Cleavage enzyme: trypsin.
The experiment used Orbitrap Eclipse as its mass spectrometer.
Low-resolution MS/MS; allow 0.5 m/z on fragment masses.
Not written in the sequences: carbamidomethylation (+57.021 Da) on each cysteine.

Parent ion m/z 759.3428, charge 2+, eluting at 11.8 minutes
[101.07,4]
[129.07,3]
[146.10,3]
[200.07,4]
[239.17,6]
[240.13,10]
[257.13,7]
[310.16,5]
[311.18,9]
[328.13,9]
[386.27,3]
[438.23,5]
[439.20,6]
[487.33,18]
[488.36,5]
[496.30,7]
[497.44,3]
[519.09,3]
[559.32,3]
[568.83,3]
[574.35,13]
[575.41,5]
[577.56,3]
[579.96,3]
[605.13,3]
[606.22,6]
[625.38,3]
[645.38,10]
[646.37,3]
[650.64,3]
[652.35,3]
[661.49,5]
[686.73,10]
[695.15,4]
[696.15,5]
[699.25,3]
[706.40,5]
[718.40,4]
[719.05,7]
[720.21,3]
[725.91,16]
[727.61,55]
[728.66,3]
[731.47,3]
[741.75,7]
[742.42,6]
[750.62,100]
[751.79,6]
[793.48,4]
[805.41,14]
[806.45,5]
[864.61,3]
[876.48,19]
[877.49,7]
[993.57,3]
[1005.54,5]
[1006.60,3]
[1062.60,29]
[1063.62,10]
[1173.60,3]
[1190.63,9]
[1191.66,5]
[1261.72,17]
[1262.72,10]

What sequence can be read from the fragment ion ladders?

Since the precursor at m/z 759.3428 has charge 2+, its neutral mass is 1516.671 Da.

y-ion series, C-terminus onward, starting at 19.018 (water plus a proton):
y ion 487.33: +468.31 = a gap, left open
y ion 574.35: +87.02 = S
y ion 645.38: +71.03 = A
y ion 805.41: +160.03 = C(+57.02)
y ion 876.48: +71.07 = A
y ion 1005.54: +129.06 = E
y ion 1062.60: +57.06 = G
y ion 1190.63: +128.03 = K/Q
y ion 1261.72: +71.09 = A
Gap from the last y ion to MH+: 255.96 = possibly K/Q + K/Q

Stepping through the b ions from the N-terminus, beginning from a proton (1.007):
b2 257.13: +256.12 = possibly K/Q + K/Q
b3 328.13: +71.00 = A

Combined: [256.12 Da]A(K/Q)GEACAS[468.31 Da]. These steps give only the mass of each gap.

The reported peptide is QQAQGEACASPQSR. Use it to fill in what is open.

QQ accounts for the 256.12 gap (calc. 256.117).
PQSR accounts for the 468.31 gap (calc. 468.244).
Calculated mass 1516.669 Da; observed 1516.671 Da.

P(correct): 99%
Assigned peaks:
a1: 101.07
b2-H2O: 239.17
b2-NH3: 240.13
b2: 257.13
b3-H2O: 310.16
b3-NH3: 311.18
b3: 328.13
b4-H2O: 438.23
b4-NH3: 439.20
y4: 487.33
y4 isotope: 488.36
b5-NH3: 496.30
y5: 574.35
y5 isotope: 575.41
b6-NH3: 625.38
y6: 645.38
y6 isotope: 646.37
precursor-H2O^2+: 750.62
y7: 805.41
y7 isotope: 806.45
y8: 876.48
y8 isotope: 877.49
y9: 1005.54
y9 isotope: 1006.60
y10: 1062.60
y10 isotope: 1063.62
y11-NH3: 1173.60
y11: 1190.63
y11 isotope: 1191.66
y12: 1261.72
y12 isotope: 1262.72